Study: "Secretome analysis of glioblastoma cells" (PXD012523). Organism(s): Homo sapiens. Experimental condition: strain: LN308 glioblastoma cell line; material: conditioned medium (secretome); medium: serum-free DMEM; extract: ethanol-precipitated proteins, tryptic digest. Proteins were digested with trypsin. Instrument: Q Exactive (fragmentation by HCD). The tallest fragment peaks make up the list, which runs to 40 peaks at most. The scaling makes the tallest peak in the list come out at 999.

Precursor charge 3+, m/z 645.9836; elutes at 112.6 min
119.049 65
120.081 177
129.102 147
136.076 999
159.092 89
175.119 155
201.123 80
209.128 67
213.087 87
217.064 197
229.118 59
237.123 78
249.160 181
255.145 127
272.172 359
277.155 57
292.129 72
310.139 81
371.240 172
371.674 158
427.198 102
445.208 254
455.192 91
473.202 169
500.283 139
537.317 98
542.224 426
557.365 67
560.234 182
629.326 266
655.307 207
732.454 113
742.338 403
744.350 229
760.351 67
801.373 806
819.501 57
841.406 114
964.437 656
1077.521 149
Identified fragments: y1 +R 175.119, y2 +P 272.172, y3 +V 371.240, y4 +E 500.283, y5 +E 629.326, y6 +D 744.350, y7 +G 801.373, y8 +Y 964.437, y9 +L 1077.521, b2 +[Delta:H(2)C(2)]-EG 213.087, b3 +P 310.139, b4 +Y 473.202, b5 +S 560.234, b7 +IS 760.351, y2-NH3 255.145, b3-H2O 292.129, b4-H2O 455.192, b5-H2O 542.224, b6-H2O 655.307, b7-H2O 742.338, b8-H2O 841.406, a4 445.208, internal-SI 201.123, internal-EV 229.118, internal-LY-CO 249.160, internal-LY 277.155, imm. Y 136.076
Best candidate: [Delta:H(2)C(2)]-EGPYSISVLYGDEEVPR (prob. 90%)
Share of listed intensity explained: 82%
Bond coverage: 14 of 16
Source protein: Filamin-A (FLNA, P21333)
Location: 1516-1532
Organism: Homo sapiens
Neutral mass: 1934.929 Da
Residues the ladder does not order: E1-G2, I6-S7